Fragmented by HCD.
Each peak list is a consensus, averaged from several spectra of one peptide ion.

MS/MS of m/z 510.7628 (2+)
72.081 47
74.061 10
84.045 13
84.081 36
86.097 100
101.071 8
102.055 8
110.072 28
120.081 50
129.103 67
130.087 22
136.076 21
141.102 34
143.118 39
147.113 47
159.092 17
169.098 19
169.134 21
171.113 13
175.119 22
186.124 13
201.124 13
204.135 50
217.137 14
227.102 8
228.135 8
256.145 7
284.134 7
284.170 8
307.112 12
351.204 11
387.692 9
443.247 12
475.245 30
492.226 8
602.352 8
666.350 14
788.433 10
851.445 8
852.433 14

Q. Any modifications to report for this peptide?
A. Yes. Modification entry: oxidation on M5.

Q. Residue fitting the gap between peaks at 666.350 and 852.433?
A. The gap comes to 186.083. The residue that fits is tryptophan (W), residue mass 186.079.

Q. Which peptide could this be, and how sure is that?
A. APWAM[Oxidation]TSLK (99%)

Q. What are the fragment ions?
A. imm. T (74.061); imm. K-NH3 (84.081); imm. L/I (86.097); y1-H2O (129.103); y1-NH3 (130.087); a2 (141.102); y1 (147.113); imm. W (159.092); b2 (169.098); y8-CH4SO++ (443.247); y8++ (475.245); y6-CH4SO (602.352); y6 (666.350); y7-CH4SO (788.433); y7 (852.433)

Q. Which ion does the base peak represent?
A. m/z 86.097 is identified as imm. L/I, representing the immonium ion of leucine or isoleucine.

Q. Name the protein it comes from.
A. Aminopeptidase N (pepN, P04825), residues 223 to 231.